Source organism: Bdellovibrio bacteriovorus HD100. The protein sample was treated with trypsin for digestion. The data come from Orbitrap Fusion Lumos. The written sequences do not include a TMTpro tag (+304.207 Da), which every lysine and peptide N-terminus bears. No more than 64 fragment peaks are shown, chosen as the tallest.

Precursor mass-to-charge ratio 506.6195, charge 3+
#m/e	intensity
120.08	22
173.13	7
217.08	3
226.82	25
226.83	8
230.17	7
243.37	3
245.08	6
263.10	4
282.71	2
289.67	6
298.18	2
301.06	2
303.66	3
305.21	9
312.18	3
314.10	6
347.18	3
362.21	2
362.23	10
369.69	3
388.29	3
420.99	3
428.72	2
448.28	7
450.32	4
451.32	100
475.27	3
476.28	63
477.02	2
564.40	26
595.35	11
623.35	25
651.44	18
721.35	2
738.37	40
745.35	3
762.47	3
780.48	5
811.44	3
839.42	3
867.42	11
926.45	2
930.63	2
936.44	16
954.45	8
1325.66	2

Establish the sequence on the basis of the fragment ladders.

The precursor ion at m/z 506.6195 carries charge 3+, so its neutral mass is 1516.837 Da.

y series, reading in from the C-terminus, initial value water plus a proton (19.018):
y1 451.32: +432.30 = K(+304.21)
y2 564.40: +113.08 = L/I
y3 651.44: +87.04 = S
y4 780.48: +129.04 = E
Gap from the last y ion to MH+: 737.36 = an unresolved gap

Reading from the N-terminal end, the b series starts at a proton (1.007):
b1 362.23: +361.22 = G with the terminal +304.21
b2 476.28: +114.05 = N
b3 623.35: +147.07 = F
b4 738.37: +115.02 = D
b5 867.42: +129.05 = E
b6 954.45: +87.03 = S
From the final b ion to the whole peptide (MH+ minus water): 545.38 = possibly K(+304.21) + L/I (order not shown)

Peptide: GNFDESLK | calculated mass: 1516.838 Da. Caveat: nothing in these steps tells L from I.

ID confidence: very strong
Interpreted peaks:
- 120.08: imm(F)
- 217.08: ES internal
- 245.08: DE internal
- 263.10: FD internal
- 282.71: y2++
- 305.21: whole tag
- 362.23: b1
- 448.28: a2
- 451.32: y1
- 476.28: b2
- 564.40: y2
- 595.35: a3
- 623.35: b3
- 651.44: y3
- 721.35: b4-NH3
- 738.37: b4
- 762.47: y4-H2O
- 780.48: y4
- 839.42: a5
- 867.42: b5
- 926.45: a6
- 936.44: b6-H2O
- 954.45: b6